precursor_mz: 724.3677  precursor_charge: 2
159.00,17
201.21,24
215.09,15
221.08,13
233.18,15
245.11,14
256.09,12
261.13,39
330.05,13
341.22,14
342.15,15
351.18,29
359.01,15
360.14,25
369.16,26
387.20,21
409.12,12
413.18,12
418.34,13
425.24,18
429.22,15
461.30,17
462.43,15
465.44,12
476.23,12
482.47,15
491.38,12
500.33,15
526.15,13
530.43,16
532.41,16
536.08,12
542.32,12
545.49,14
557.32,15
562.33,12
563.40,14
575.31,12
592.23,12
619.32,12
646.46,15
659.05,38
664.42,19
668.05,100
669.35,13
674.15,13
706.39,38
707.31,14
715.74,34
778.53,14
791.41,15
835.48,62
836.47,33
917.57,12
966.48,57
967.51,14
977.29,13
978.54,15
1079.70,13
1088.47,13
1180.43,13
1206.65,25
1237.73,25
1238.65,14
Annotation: 261.13 [y3]; 360.14 [y4]; 491.38 [y5]; 592.23 [y6]; 778.53 [y8]; 835.48 [y9]; 418.34 [y9(2+)]; 966.48 [y10]; 1079.70 [y11]; 1180.43 [y12]; 1237.73 [y13]; 619.32 [y13(2+)]; 668.05 [y14(2+)]; 369.16 [b4]; 482.47 [b5]; 1088.47 [b11]; 342.15 [y4-H2O]; 575.31 [y6-NH3]; 659.05 [y14-H2O(2+)]; 351.18 [b4-H2O]; 341.22 [a4]; 715.74 [prec-H2O(2+)]; 836.47 [y9 isotope]; 967.51 [y10 isotope]; 1238.65 [y13 isotope]
Candidates:
1) IPGTIMGGETMVGGK: 99%
Mods: none | Formula: C61H106N16O20S2 | Theoretical neutral mass: 1446.7211 Da | Precursor mass error: -0.2 ppm | Explained intensity: 52% | Cleavages seen: 11 of 14 | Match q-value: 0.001

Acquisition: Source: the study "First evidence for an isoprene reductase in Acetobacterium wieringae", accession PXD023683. An anaerobic enrichment culture dominated by Acetobacterium wieringae (with a minor Comamonas sp.) was grown on H2/bicarbonate with or without isoprene to find proteins involved in isoprene reduction to methylbutene. Label-free comparative metaproteomics of replicate cultures from both conditions was combined with metagenome-assembled genomes. Sample conditions: organism: enrichment culture (Acetobacterium wieringae and Comamonas sp.); material: cells; medium: H2/bicarbonate minimal medium; treatment: isoprene; time: 10 days. Proteins were subjected to digestion with trypsin. These are HCD spectra acquired on Orbitrap Fusion Lumos. MS2 resolution: low (0.5 m/z tolerance).